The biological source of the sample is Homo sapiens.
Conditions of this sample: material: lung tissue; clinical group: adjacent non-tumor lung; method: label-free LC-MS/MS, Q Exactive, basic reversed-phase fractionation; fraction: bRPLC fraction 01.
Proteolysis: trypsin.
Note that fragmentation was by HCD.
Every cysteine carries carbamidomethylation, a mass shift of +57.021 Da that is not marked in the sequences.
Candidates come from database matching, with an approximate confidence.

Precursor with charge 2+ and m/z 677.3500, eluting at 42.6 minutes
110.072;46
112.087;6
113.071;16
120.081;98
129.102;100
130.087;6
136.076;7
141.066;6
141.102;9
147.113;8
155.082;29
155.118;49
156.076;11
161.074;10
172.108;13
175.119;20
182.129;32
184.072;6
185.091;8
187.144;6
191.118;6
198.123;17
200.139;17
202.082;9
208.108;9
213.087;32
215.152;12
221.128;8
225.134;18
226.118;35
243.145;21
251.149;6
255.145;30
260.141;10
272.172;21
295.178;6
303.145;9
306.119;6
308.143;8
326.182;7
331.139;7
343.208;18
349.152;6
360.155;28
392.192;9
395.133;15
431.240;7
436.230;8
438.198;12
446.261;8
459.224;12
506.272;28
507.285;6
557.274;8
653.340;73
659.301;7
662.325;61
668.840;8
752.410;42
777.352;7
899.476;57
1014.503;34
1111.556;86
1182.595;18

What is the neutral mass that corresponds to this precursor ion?
Result 1352.685 Da; calc: (m/z − 1.00728) × 2.

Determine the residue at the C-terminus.
The residue is arginine (R).

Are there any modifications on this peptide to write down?
Yep: carbamylation on the N-terminus.

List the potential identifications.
{"(carb)-KAPDFVFYAPR": "99%"}

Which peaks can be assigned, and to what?
112.09 is R-17 immonium, 120.08 is F immonium, 136.08 is Y immonium, 172.11 is b1, 175.12 is y1, 185.09 is internal PD-28, 213.09 is internal PD, 215.15 is a2, 225.13 is b2-18, 226.12 is b2-17, 243.15 is b2, 255.15 is y2-17, 272.17 is y2, 326.18 is y3-17, 343.21 is y3, 360.16 is internal PDF, 438.20 is b4-17, 459.22 is internal PDFV, 506.27 is y4, 557.27 is internal FVFY, 653.34 is y5, 668.84 is precursor-17^2+, 752.41 is y6, 899.48 is y7, 1014.50 is y8, 1111.56 is y9, 1182.60 is y10

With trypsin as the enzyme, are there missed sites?
Cleavage did not occur after K1; the total is 1.

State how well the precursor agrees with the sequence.
The m/z should be 677.3511 in theory, so the error is -1.7 ppm.